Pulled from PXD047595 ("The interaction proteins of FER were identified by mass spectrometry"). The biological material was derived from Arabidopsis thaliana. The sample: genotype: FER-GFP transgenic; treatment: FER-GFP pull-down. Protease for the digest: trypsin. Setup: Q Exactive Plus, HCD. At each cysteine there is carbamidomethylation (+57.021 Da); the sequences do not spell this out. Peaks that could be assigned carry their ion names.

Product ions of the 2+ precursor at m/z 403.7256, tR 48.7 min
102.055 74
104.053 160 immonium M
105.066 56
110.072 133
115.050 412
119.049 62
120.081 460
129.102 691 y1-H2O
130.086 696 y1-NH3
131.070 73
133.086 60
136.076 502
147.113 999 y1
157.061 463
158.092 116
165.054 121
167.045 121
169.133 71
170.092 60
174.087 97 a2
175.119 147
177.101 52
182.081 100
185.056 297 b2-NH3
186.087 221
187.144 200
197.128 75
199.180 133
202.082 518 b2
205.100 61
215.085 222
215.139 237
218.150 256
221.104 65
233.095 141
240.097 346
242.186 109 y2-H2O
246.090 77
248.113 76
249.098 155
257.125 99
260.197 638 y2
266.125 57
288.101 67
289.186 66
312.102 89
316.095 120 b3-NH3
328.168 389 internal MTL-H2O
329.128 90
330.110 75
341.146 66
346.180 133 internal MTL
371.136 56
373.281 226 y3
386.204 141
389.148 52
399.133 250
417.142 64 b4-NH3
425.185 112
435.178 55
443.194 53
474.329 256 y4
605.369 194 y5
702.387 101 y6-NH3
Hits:
1. SNMTLLK: 0.99
Modified residues: none; Precursor error: -0.2 ppm; Matched intensity: 46%; Observed mass: 805.437 Da; Cleavage: one end was not made by the enzyme; Stretches of unproven order: S1-N2